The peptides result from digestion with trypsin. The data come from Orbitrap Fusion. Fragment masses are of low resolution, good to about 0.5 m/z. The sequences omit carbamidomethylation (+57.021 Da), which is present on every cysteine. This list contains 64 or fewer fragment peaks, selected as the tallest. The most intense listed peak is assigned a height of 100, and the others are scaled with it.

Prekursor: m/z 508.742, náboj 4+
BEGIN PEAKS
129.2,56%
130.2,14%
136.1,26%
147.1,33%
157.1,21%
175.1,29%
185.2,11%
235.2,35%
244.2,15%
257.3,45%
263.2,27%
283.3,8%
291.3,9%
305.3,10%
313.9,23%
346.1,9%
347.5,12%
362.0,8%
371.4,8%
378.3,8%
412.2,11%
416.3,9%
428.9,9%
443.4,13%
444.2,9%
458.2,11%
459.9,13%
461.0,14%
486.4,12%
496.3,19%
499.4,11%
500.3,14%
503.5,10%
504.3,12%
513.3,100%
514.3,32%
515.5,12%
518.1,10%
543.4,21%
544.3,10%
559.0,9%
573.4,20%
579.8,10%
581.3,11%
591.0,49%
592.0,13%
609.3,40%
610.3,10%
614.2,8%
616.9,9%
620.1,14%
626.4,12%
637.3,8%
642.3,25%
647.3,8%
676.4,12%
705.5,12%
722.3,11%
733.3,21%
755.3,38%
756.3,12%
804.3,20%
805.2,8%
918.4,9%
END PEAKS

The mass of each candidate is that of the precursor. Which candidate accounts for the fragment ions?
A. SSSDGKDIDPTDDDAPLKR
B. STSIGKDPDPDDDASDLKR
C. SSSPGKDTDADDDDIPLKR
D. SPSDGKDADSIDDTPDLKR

Candidate C.

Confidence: 99%
Peak assignments: 513.3 is y4; 257.3 is y4++; 626.4 is y5; 313.9 is y5++; 591.0 is y16+++; 244.2 is b3-H2O; 642.3 is b7-NH3; 147.1 is a2; 157.1 is b2-H2O or y1-H2O; 175.1 is y1 or b2; 416.3 is y3 or b5; 620.1 is b18+++ or y17+++; 637.3 is y11++ or b13-H2O++; 514.3 is y4 M+1